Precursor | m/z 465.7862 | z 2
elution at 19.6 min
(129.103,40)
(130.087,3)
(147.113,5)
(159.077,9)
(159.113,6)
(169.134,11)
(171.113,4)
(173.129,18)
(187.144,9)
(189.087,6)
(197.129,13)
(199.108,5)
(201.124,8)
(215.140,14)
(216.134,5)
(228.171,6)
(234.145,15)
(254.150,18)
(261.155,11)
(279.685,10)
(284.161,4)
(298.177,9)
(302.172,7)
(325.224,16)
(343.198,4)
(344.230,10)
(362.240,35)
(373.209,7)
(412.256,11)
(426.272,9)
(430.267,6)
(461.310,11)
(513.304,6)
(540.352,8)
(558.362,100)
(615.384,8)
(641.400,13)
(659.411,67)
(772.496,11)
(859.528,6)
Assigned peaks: 147.113: y1, 234.145: y2, 362.240: y3, 461.310: y4, 558.362: y5, 279.685: y5(2+), 659.411: y6, 772.496: y7, 859.528: y8, 430.267: y8(2+), 159.077: b2, 373.209: b4, 129.103: y1-H2O, 130.087: y1-NH3, 216.134: y2-H2O, 344.230: y3-H2O, 540.352: y5-H2O, 641.400: y6-H2O, 254.150: b3-H2O, 169.134: int PV-CO, 171.113: int TP-CO, 173.129: int SI-CO, 187.144: int IT-CO, 197.129: int PV, 199.108: int TP, 201.124: int SI, 215.140: int IT, 228.171: int VK, 284.161: int SIT-H2O, 298.177: int TPV, 302.172: int SIT, 325.224: int PVK, 412.256: int PVKS, 426.272: int TPVK
Peptide candidates:
1) ASITPVKSK (99%)
Chemical formula: C41H75N11O13
Intensity explained: 93%
Bond coverage: 8 of 8
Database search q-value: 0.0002
Measured neutral mass: 929.558 Da

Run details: The sample material stems from Homo sapiens. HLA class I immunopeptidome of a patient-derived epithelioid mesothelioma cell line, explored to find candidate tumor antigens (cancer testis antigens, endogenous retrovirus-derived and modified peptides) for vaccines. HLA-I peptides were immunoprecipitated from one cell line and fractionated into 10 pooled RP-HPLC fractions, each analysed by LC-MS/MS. Cryomilled cells lysed in IGEPAL buffer; HLA-I complexes captured with W6/32 antibody, eluted with 10% acetic acid, RP-HPLC fractionated into 48 fractions concatenated to 10; nanoLC C18 Orbitrap Fusion DDA, HCD, no enzyme. Proteolytic digestion was not part of the sample preparation. Instrument = Orbitrap Fusion.